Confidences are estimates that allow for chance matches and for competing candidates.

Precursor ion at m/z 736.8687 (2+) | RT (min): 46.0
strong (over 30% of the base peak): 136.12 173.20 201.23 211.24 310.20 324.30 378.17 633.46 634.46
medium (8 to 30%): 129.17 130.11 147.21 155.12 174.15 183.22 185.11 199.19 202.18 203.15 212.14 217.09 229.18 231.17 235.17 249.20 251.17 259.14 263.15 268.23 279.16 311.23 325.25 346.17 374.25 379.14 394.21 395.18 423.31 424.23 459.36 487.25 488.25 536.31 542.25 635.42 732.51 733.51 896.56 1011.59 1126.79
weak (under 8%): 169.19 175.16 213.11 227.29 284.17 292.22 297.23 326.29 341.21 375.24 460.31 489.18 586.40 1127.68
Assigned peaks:
m/z 129.17: y1-18
m/z 136.12: immonium Y
m/z 147.21: y1
m/z 173.20: a2
m/z 183.22: b2-18
m/z 201.23: b2
m/z 292.22: y2-18
m/z 310.20: y2
m/z 423.31: y3
m/z 536.31: y4
m/z 633.46: y5
m/z 732.51: y6
Best hit: AEFDDYVPLLYK
Confidence: 99%
Other candidates: none
Modifications: none | Theoretical neutral mass: 1471.7235 Da | Precursor mass error: -0.4 ppm | Backbone bonds with an ion: 7 of 11 | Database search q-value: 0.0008 | Source protein: Protein D2 isoform X1 (408516, A0A7M7IWK8) | Residues: 198-209 | Organism: Apis mellifera

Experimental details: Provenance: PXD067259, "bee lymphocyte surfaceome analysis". Sample from Apis mellifera. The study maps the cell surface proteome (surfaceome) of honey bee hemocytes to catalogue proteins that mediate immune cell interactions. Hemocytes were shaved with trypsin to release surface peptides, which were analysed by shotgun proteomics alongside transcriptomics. The sample: material: hemocytes; extract: cell-surface tryptic shaving peptides. Cleavage enzyme: trypsin. How were the spectra acquired? On Orbitrap Exploris 240, using HCD. The fragment scans are low resolution (about ±0.5 m/z).